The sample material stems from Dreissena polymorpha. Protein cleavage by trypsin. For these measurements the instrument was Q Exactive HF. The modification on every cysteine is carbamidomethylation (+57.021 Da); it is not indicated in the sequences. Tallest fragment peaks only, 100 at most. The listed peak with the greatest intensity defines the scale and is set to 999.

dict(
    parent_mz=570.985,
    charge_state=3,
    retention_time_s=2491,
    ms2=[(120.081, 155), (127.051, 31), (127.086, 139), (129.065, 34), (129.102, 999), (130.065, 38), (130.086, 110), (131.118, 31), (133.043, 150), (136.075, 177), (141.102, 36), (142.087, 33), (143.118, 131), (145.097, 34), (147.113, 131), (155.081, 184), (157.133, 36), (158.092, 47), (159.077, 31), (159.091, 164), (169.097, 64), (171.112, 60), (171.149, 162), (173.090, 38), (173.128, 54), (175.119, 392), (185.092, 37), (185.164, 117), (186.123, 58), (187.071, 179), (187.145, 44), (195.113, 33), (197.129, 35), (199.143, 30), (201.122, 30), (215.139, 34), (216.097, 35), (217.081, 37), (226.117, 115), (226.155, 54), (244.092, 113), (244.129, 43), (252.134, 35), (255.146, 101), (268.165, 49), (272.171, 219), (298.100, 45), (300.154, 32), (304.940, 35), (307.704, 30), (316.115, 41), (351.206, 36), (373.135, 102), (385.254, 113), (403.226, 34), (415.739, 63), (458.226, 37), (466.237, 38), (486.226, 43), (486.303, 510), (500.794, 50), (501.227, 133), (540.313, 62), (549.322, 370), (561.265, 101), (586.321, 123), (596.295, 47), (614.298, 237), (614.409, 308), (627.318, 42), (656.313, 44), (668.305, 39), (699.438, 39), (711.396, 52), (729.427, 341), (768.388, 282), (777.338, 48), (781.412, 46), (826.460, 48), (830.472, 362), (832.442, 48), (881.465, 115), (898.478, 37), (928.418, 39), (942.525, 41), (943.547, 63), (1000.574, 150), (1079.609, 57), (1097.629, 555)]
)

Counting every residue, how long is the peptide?
Number of residues: 16.

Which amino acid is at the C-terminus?
Arginine, symbol R.

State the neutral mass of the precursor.
From (m/z − 1.00728) × 3 we get 1709.933 Da.

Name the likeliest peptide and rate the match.
KGEGEIPGLTDKTIPR
Probability: 99%
Could also be: -

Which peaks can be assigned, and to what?
- 127.086: internal PG-CO
- 143.118: internal GL-CO
- 155.081: internal PG
- 158.092: y1-NH3
- 159.077: internal GE-CO
- 169.097: b2-NH3
- 171.112: internal GL
- 175.119: y1
- 186.123: b2
- 187.071: internal GE
- 187.145: internal LT-CO
- 197.129: internal LT-H2O
- 215.139: internal LT
- 217.081: internal TD
- 244.092: internal GEG
- 244.129: internal DK
- 255.146: y2-NH3
- 268.165: internal IPG
- 272.171: y2
- 298.100: internal EGE-H2O
- 300.154: internal GEI
- 307.704: y5^2
- 316.115: internal EGE
- 373.135: internal GEGE
- 385.254: y3
- 415.739: y7^2
- 486.303: y4
- 500.794: y9^2
- 501.227: b5
- 540.313: y10-H2O^2
- 549.322: y10^2
- 596.295: b6-H2O
- 614.409: y5
- 711.396: b14-H2O^2
- 729.427: y6
- 768.388: b8
- 830.472: y7
- 881.465: b9
- 943.547: y8
- 1000.574: y9
- 1079.609: y10-H2O
- 1097.629: y10

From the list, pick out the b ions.
b2, b5, b8 and b9.

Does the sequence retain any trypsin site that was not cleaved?
Yes: after K1 and K12 (2 in all).

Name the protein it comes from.
40S ribosomal protein S6 (DPMN_110450, A0A9D4KD07), residues 116 to 131.

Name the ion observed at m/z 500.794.
m/z 500.794 corresponds to y9^2, i.e. the last 9 residues (GLTDKTIPR), charge 2+.